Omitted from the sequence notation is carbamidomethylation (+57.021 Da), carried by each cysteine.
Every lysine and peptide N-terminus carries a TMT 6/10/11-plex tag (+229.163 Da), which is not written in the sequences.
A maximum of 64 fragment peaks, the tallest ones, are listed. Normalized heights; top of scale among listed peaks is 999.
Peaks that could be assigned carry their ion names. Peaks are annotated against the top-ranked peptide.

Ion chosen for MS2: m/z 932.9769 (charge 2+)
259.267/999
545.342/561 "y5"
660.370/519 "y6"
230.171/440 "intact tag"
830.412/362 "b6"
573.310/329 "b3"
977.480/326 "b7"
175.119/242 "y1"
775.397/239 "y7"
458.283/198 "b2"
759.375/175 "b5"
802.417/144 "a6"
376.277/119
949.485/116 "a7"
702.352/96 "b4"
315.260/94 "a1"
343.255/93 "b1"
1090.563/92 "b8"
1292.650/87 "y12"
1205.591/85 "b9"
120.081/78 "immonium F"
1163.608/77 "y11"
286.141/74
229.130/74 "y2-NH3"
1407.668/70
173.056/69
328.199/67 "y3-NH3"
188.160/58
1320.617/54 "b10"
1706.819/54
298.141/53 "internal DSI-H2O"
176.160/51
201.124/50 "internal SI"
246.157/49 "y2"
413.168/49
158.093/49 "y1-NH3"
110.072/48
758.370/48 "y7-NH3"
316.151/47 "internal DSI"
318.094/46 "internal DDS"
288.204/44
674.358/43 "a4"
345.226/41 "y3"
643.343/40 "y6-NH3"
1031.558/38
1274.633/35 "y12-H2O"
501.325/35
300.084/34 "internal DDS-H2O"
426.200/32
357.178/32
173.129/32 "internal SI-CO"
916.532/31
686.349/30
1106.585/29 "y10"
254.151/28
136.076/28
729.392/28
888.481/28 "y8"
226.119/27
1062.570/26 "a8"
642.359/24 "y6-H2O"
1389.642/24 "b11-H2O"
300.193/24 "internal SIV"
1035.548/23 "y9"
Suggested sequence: LDDEGAFIDDSIVAR, probability 99%
PTMs: only the fixed ones
Chemical formula: C78[13C]4H130N19[15N]O29
Calculated mass: 1863.9417 Da
Mass error: -1.3 ppm
Share of listed intensity explained: 73%
Bond coverage: 13 of 14
Source protein: DNA-directed RNA polymerase subunit beta (rpoB, P37870)
Residues: 581-595
Species: Bacillus subtilis

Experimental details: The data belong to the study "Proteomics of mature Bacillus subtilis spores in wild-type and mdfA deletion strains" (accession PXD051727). Sample source (organism): Bacillus subtilis PY79. Conditions of this sample: strain: PY79; material: mature spores; extract: high pH reversed-phase peptide fraction; fraction: 1. The digest was prepared with trypsin. Instrument = Orbitrap Fusion.